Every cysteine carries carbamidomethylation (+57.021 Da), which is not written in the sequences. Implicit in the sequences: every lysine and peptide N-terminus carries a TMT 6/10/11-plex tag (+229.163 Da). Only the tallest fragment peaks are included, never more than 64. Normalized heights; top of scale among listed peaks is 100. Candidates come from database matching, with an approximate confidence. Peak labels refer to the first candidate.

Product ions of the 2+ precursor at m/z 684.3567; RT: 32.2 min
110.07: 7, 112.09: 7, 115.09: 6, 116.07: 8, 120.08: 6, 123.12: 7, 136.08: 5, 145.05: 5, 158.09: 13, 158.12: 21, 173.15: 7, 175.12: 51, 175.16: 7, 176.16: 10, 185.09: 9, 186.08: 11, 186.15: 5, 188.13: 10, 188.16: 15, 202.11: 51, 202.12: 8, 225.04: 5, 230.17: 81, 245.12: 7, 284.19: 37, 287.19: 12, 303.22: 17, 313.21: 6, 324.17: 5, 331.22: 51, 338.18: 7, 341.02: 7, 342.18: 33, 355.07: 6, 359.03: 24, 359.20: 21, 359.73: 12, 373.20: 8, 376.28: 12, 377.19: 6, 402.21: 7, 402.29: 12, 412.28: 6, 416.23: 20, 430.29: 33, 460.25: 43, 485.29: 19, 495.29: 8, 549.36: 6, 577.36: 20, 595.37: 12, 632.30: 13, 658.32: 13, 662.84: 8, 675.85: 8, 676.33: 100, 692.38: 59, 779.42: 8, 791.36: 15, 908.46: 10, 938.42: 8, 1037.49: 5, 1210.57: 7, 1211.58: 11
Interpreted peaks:
676.33 y6
230.17 intact tag
692.38 b4
331.22 b1
175.12 y1
460.25 y4
342.18 y3-NH3
430.29 b2
359.20 y3
577.36 b3
303.22 a1
791.36 y7
658.32 y6-H2O
158.09 y1-NH3
402.29 a2
908.46 b6
185.09 internal-PS
779.42 b5
938.42 y8
112.09 imm R-NH3
245.12 y2-NH3
412.28 b2-H2O
549.36 a3
120.08 imm F
1037.49 y9
Match: TVFN[Deamidated]SETPSR
Estimated confidence: confident
Mods: deamidation on N4; Molecular formula: C56[13C]4H95N14[15N]O21; Calculated mass: 1366.6931 Da; Protein's organism: Mus musculus; Precursor neutral mass: 1366.699 Da; Order not fixed by the main ion series: P8-S9

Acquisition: In terms of species, the sample is from Mus musculus. Recorded for this sample: strain: C57BL/6 background; material: tibialis anterior muscle; health: mixed: healthy and Duchenne muscular dystrophy models; multiplexed genotypes: wild type, mdx, mdx52 (3 mice each); fraction: IEF fraction 23. The peptides result from digestion with trypsin. MS instrument: Q Exactive | fragmentation: HCD.